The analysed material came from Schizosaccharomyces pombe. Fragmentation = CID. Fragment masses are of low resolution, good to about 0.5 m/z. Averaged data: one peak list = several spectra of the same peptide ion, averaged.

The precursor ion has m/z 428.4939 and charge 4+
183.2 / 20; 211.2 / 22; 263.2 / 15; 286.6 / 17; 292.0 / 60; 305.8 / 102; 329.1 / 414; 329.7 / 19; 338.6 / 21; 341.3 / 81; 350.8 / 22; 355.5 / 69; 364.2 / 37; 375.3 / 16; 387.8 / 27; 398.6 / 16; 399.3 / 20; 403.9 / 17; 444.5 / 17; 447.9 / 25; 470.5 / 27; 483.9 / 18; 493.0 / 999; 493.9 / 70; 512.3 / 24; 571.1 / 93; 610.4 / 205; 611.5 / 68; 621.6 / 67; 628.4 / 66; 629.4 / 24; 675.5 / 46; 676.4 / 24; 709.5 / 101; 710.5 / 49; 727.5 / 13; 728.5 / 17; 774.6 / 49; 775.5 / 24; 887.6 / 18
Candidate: RELATGVPIVYHLDK (confidence 0.99)
PTMs: none | Formula: C78H127N21O22 | Source protein: Phosphoglycerate mutase (gpm1, P36623) | Position in protein: 185-199
Annotated peaks: [(493.0, "y8^2"), (329.1, "y8^3"), (610.4, "b6-H2O"), (305.8, "b6-H2O^2"), (709.5, "b7-H2O"), (571.1, "y10^2"), (621.6, "y11^2"), (628.4, "b6"), (774.6, "y6"), (675.5, "y5"), (364.2, "b7^2"), (387.8, "y6^2"), (470.5, "b4"), (512.3, "y4"), (676.4, "y5+i"), (629.4, "b6+i"), (775.5, "y6+i"), (399.3, "b3"), (887.6, "y7"), (727.5, "b7")]